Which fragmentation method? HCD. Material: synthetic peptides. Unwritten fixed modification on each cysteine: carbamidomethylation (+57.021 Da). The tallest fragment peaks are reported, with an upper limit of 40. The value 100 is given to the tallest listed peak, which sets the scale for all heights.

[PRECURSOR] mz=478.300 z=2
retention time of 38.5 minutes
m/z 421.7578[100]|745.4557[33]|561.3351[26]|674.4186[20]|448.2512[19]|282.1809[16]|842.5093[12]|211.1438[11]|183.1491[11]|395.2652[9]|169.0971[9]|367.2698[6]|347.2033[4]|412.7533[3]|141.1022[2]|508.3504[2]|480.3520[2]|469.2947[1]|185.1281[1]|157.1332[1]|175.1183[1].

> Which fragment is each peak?
421.76 y8++ | 745.46 y7+ | 561.34 y5+ | 674.42 y6+ | 448.25 y4+ | 282.18 b3+ | 842.51 y8+ | 211.14 b2+ | 183.15 a2+ | 395.27 b4+ | 169.10 int. PA | 367.27 a4+ | 347.20 y3+ | 412.75 y8-H2O++ | 141.10 int. PA-CO | 508.35 b5+ | 480.35 a5+ | 469.29 precursor-H2O++ | 185.13 int. AL | 157.13 int. AL-CO | 175.12 y1+

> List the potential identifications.
  LPALLTATR | 0.99

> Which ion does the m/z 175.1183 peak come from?
m/z 175.1183 = y1+; the last residue (R), charge 1+.

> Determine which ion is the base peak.
For m/z 421.7578, the assignment is y8++: the last 8 residues (PALLTATR), charge 2+.